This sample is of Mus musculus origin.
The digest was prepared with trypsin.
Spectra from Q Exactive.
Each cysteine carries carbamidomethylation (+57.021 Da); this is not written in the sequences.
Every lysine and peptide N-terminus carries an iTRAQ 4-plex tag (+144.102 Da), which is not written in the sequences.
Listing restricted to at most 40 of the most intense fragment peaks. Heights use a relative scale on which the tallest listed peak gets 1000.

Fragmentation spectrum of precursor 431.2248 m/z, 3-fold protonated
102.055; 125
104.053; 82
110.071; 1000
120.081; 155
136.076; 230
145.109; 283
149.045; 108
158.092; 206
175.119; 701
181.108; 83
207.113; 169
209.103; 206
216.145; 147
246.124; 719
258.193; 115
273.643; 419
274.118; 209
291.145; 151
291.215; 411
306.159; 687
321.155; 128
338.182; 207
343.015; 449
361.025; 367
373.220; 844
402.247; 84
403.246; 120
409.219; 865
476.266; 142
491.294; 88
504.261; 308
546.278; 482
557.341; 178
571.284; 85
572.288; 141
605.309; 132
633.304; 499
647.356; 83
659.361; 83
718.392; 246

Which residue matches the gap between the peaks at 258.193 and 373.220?
Delta = 115.027; match: aspartate (D) (residue mass 115.027).

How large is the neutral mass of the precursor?
The m/z less the proton mass (1.00728), all multiplied by 3, is 1290.653 Da.

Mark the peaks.
  175.119 y1 +R
  338.182 y2 +Y
  409.219 y3 +A
  546.278 y4 +H
  273.643 y4^2
  659.361 y5 +I
  258.193 b1 +L
  373.220 b2 +D
  504.261 b3 +M
  633.304 b4 +E
  158.092 y1-NH3
  321.155 y2-NH3
  476.266 a3
  605.309 a4
  181.108 int(HA-CO)
  209.103 int(HA)
  102.055 immonium E
  104.053 immonium M
  110.071 immonium H
  136.076 immonium Y
  145.109 intact tag

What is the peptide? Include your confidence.
1. LDMEIHAYR | 99%

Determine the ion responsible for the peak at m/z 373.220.
m/z 373.220 is labelled b2, which refers to the first 2 residues (LD), charge 1+.